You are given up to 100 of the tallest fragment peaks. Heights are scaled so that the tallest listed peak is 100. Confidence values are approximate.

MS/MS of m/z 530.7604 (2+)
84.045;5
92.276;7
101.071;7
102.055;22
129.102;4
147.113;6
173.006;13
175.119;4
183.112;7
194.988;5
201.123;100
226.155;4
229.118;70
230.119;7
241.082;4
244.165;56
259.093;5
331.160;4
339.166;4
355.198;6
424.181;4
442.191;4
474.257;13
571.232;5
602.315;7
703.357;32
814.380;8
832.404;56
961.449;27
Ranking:
1. VEETQTEPK	near certain, 99%
Chemical formula: C44H73N11O19
Precursor error: -2.0 ppm
Bonds covered: 7 of 8
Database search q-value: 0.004
Neutral mass: 1059.506 Da
Stretches of unproven order: T6-E7
Fragment assignments:
84.045: imm(E-H2O)
101.071: imm(Q)
102.055: imm(E)
129.102: y1-H2O
147.113: y1
201.123: a2
226.155: y2-H2O
229.118: b2
241.082: internal EE-H2O
244.165: y2
259.093: internal EE
331.160: internal TQT
355.198: y3-H2O
474.257: y4
602.315: y5
703.357: y6
832.404: y7
961.449: y8

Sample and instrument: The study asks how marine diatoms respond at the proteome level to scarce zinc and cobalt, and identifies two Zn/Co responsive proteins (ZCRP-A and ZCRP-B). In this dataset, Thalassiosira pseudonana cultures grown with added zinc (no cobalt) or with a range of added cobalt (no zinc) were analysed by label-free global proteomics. Experimental condition: organism: Thalassiosira pseudonana; strain: CCMP1335; material: whole cells; treatment: zinc added (no cobalt); time: log phase; medium: EDTA-buffered trace metal seawater medium. Protease: trypsin. Instrument | Q Exactive.